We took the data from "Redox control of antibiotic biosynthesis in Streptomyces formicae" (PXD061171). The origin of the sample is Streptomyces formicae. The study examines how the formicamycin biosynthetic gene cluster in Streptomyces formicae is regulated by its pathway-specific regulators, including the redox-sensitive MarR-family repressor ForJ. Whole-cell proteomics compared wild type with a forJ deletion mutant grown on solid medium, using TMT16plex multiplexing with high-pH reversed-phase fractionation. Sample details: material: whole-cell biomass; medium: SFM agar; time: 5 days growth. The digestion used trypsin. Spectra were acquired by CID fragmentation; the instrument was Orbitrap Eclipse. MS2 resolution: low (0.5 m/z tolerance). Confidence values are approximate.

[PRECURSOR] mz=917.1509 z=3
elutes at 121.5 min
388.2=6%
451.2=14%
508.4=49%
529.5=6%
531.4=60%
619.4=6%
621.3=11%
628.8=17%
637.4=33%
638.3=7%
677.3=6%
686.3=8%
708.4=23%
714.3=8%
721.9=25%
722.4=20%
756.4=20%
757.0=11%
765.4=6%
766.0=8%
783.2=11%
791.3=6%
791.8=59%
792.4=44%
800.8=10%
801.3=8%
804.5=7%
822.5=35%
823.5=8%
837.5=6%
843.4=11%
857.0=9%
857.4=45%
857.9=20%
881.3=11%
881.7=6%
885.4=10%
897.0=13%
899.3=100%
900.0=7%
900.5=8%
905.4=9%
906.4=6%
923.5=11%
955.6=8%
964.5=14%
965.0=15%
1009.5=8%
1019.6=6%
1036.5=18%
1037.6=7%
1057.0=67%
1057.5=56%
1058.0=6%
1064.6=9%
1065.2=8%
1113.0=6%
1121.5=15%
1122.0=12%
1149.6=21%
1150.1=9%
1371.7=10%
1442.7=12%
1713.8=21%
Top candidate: (+304.21)-TTTGTDFDLDASAILTNAEGK(+304.21) 99%
Mods: a TMTpro tag on the N-terminus and a TMTpro tag on K21; Calculated mass: 2748.4315 Da; Backbone bonds with an ion: 12 of 20; From protein: Tellurium resistance protein TerD (KY5_2444c, A0A291Q782); Protein positions: 33-53; Protein's organism: Streptomyces formicae; Neutral mass: 2748.431 Da
Marked peaks:
388.2=6% none
451.2=14% y1
508.4=49% y2
529.5=6% none
531.4=60% none
619.4=6% y3-H2O
621.3=11% none
628.8=17% none
637.4=33% y3
638.3=7% y3 isotope
677.3=6% b10-H2O++
686.3=8% b10++
708.4=23% y4
714.3=8% none
721.9=25% b11++
722.4=20% none
756.4=20% b12-H2O++
757.0=11% none
765.4=6% b12++
766.0=8% none
783.2=11% none
791.3=6% none
791.8=59% b13-H2O++
792.4=44% none
800.8=10% b13++
801.3=8% none
804.5=7% none
822.5=35% y5
823.5=8% y5 isotope
837.5=6% none
843.4=11% none
857.0=9% none
857.4=45% b14++
857.9=20% none
881.3=11% b6
881.7=6% none
885.4=10% none
897.0=13% none
899.3=100% none
900.0=7% none
900.5=8% none
905.4=9% none
906.4=6% none
923.5=11% y6
955.6=8% b16-H2O++
964.5=14% b16++
965.0=15% none
1009.5=8% none
1019.6=6% y7-NH3
1036.5=18% y7
1037.6=7% y7 isotope
1057.0=67% b18++
1057.5=56% none
1058.0=6% none
1064.6=9% none
1065.2=8% none
1113.0=6% none
1121.5=15% b19++
1122.0=12% none
1149.6=21% y8
1150.1=9% b20++
1371.7=10% b10
1442.7=12% b11
1713.8=21% b14